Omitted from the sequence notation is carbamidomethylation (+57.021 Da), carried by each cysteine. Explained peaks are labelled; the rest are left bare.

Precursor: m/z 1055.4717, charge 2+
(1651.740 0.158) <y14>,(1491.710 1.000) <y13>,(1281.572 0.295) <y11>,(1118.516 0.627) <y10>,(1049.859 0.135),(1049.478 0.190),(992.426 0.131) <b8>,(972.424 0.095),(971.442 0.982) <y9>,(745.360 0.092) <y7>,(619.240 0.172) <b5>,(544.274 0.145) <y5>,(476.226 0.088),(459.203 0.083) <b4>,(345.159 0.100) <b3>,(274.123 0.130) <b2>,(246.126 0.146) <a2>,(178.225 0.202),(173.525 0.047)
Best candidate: CLANCPLYFPENSPDGQK (99%)
Formula: C91H136N24O30S2
Precursor error: -0.3 ppm
Bonds covered: 9 of 17
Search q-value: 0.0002
Precursor neutral mass: 2108.929 Da
Stretches of unproven order: C1-L2, P6-L7, P10-E11, N12-S13, P14-K18

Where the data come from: Material from Drosophila melanogaster was analysed. Conditions of this sample: strain: S2 cells; material: nuclear extract; extract: immunoprecipitation eluate. Digested with trypsin. Acquisition was done on Orbitrap Fusion Lumos.